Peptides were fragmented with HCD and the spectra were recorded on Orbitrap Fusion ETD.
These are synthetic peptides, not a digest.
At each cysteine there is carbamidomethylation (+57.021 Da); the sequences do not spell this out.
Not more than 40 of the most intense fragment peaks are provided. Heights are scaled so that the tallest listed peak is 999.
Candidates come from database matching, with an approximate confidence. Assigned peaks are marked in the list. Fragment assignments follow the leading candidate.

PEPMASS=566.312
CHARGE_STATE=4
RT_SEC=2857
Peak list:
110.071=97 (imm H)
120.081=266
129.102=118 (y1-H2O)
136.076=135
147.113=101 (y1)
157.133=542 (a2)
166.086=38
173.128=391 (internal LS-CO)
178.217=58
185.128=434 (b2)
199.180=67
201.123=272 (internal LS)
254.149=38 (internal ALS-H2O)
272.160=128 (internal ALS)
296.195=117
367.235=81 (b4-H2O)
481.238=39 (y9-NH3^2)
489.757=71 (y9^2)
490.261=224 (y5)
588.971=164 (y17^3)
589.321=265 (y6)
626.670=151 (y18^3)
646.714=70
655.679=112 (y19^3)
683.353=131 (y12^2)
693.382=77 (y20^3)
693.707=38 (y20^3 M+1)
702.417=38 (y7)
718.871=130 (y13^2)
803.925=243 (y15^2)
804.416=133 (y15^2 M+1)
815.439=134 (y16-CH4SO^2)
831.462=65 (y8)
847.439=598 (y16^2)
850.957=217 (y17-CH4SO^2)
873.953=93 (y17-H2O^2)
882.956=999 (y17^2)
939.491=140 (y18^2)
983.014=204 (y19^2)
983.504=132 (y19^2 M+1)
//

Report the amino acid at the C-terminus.
K, lysine.

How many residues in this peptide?
The peptide has 22 residues.

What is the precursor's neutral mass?
Take the m/z, subtract 1.00728, multiply what remains by 4, and you get 2261.219 Da.

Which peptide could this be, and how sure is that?
LALSIASGLAHLHM(+15.99)EIVGTQGK
Posterior probability: 99%

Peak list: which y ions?
y1, y5, y6, y7, y8, y9, y12, y13, y15, y16, y17, y18, y19 and y20.

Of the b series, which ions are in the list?
b2.

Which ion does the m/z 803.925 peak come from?
The identity of the m/z 803.925 peak is y15^2: the last 15 residues (GLAHLHMEIVGTQGK), charge 2+.